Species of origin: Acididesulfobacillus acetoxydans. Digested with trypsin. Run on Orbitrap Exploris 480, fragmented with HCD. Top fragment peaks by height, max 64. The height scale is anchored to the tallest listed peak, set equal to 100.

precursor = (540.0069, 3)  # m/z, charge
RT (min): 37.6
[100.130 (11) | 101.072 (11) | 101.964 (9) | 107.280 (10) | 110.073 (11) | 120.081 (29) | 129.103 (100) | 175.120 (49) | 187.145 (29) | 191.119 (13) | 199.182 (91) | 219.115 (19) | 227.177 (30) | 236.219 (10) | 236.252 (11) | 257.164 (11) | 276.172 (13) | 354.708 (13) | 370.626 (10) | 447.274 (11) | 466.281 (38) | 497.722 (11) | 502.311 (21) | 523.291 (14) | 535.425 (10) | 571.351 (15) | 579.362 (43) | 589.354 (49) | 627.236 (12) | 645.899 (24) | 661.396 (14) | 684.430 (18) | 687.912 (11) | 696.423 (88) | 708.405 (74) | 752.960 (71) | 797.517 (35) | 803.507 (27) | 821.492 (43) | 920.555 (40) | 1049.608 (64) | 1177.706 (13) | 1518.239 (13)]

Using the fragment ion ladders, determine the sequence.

The precursor at m/z 540.0069, charge 3+, has a neutral mass of 1616.999 Da.

From the C-terminus, the y series, with water plus one proton (19.018) as its origin:
y1 175.120: +156.102 = R
y3 466.281: +291.161 = perhaps K + Y (order unknown)
y4 579.362: +113.081 = L/I
y5 708.405: +129.043 = E
y6 821.492: +113.087 = L/I
y7 920.555: +99.063 = V
y8 1049.608: +129.053 = E
y9 1177.706: +128.098 = K
Remaining mass between the last y ion and MH+: 440.30 = a stretch of undetermined residues

b series (read from the N-terminus; start 1.007, a proton):
b2 227.177: +226.170 = possibly L/I + L/I
b? 797.517: +570.340 = a stretch of undetermined residues

The complement of y 1177.706 lies 214.13 from b 227.177: perhaps L/I + T (order unknown)

These singly charged ions give only part of the sequence: <226.170><214.13>KEVLEL<291.161>R. L stands for leucine or isoleucine, which have the same mass.

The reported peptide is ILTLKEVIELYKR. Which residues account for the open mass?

- IL: calculated 226.168, observed 226.170
- TL: calculated 214.132, observed 214.13
- YK: calculated 291.158, observed 291.161
Peptide mass: 1616.987 Da (calculated).

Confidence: 99%
Peak identities: [(175.12, "y1"), (466.28, "y3"), (579.36, "y4"), (708.41, "y5"), (354.71, "y5^2"), (821.49, "y6"), (920.56, "y7"), (1049.61, "y8"), (1177.71, "y9"), (589.35, "y9^2"), (645.90, "y10^2"), (696.42, "y11^2"), (752.96, "y12^2"), (502.31, "y12^3"), (227.18, "b2"), (797.52, "b7"), (687.91, "y11-17^2"), (199.18, "a2")]